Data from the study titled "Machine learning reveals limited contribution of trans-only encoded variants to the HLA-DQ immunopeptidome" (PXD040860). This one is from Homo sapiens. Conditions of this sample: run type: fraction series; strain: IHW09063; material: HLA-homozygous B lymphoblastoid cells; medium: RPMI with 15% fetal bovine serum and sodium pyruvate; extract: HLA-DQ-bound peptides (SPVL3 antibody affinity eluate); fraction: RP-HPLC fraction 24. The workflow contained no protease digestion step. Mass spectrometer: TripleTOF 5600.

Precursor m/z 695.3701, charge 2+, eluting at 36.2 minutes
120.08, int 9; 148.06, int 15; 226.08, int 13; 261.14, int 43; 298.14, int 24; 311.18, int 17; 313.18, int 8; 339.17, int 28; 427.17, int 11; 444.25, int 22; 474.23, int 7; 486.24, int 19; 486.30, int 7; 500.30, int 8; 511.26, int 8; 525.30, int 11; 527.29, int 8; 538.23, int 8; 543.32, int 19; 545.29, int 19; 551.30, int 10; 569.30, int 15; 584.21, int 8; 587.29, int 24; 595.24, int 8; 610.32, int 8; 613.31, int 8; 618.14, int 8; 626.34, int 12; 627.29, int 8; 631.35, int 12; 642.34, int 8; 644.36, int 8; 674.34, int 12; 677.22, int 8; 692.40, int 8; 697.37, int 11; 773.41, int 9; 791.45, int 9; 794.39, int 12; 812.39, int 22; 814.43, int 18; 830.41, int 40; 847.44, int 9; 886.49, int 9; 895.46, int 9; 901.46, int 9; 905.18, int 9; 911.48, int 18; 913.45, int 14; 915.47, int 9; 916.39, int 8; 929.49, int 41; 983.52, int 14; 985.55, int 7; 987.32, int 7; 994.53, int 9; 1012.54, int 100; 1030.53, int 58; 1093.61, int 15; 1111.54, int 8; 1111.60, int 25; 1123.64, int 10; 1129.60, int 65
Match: (-17.03)-QNLFTKDVTVIE (0.99)
Formula: C63H100N14O21
Precursor mass error: +5.0 ppm
Cleavages seen: 9 of 11
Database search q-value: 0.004
From protein: Cell adhesion molecule 1 (CADM1, Q9BY67)
Residues: 45-56
Taxon: Homo sapiens
Measured neutral mass: 1388.726 Da
Residues the ladder does not order: Q1-N2, K6-D7
Fragment annotation: 148.06: y1+; 261.14: y2+; 226.08: b2+; 339.17: b3+; 486.24: b4+; 587.29: b5+; 830.41: b7+; 929.49: b8+; 1030.53: b9+; 1129.60: b10+; 886.49: y8-H2O+; 444.25: y8-NH3++; 631.35: y11-NH3++; 697.37: b6-H2O+; 812.39: b7-H2O+; 911.48: b8-H2O+; 1012.54: b9-H2O+; 1111.60: b10-H2O+; 613.31: b11-NH3++; 311.18: a3+; 120.08: Imm-F